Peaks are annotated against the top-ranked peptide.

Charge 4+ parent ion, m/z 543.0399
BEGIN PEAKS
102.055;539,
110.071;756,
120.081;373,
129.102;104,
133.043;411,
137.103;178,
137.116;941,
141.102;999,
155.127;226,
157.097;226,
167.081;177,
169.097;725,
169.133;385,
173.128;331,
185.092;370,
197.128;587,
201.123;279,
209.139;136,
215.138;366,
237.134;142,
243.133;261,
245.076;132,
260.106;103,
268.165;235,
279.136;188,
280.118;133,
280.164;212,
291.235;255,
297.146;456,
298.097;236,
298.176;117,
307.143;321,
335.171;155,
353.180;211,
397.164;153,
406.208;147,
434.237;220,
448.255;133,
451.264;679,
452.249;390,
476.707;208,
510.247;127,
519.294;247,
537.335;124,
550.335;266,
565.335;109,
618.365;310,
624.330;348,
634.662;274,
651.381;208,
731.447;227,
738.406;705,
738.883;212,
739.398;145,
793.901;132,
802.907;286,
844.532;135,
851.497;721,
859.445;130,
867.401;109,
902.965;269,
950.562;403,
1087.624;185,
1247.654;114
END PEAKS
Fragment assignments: 141.102 internal PA-CO; 137.116 y1-H2O; 110.071 imm H; 169.097 internal PA; 851.497 y7; 738.406 y6; 451.264 y3; 197.128 b2; 102.055 imm E; 297.146 internal C[Carbamidomethyl]K[Label:13C(6)15N(2)]; 133.043 imm C(cam); 950.562 y8; 452.249 b5; 169.133 a2; 185.092 internal PS; 215.138 internal IE-CO; 624.330 y10²⁺; 173.128 internal SI-CO; 802.907 y13²⁺; 201.123 internal SI; 634.662 y16³⁺; 902.965 y15²⁺; 550.335 y4; 243.133 internal IE; 291.235 y2; 298.097 internal C[Carbamidomethyl]H; 268.165 b3; 157.097 internal PS-CO; 155.127 y1; 434.237 b5-H2O; 280.164 internal PSI-H2O; 353.180 internal PAPS; 651.381 y5; 1087.624 y9; 167.081 internal PS-H2O; 397.164 internal C[Carbamidomethyl]HV; 237.134 internal HV; 209.139 internal HV-CO; 245.076 internal ED; 793.901 y13-H2O²⁺; 859.445 y14²⁺; 510.247 internal IC[Carbamidomethyl]HV; 537.335 a6; 298.176 internal PSI; 1247.654 y10; 565.335 b6; 260.106 internal VC[Carbamidomethyl]
Top candidate: VPAPSIEDIC[Carbamidomethyl]HVLSTVC[Carbamidomethyl]K[Label:13C(6)15N(2)]K[Label:13C(6)15N(2)]
Confidence: 99%
Modified residues: carbamidomethylation on C10, carbamidomethylation on C17, a heavy SILAC label on K18 and a heavy SILAC label on K19; Formula: C81[13C]12H157N21[15N]4O29S2; Calculated monoisotopic mass: 2168.1304 Da; Intensity explained: 82%; Cleavages seen: 15 of 18; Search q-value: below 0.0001; Observed mass: 2168.130 Da

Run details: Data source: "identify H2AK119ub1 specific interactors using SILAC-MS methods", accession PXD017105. Organism(s): Homo sapiens. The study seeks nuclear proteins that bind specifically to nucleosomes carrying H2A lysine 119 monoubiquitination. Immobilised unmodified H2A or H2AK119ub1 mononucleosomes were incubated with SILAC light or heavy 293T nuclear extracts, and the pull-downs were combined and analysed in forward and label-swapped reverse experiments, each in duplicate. The sample: strain: HEK293T; material: nuclear extract pull-down; extract: mononucleosome pull-down, in-gel digest; bait: H2AK119ub1 mononucleosome and unmodified H2A mononucleosome mixed. The digesting enzyme was trypsin. Spectra were recorded on Q Exactive using HCD fragmentation.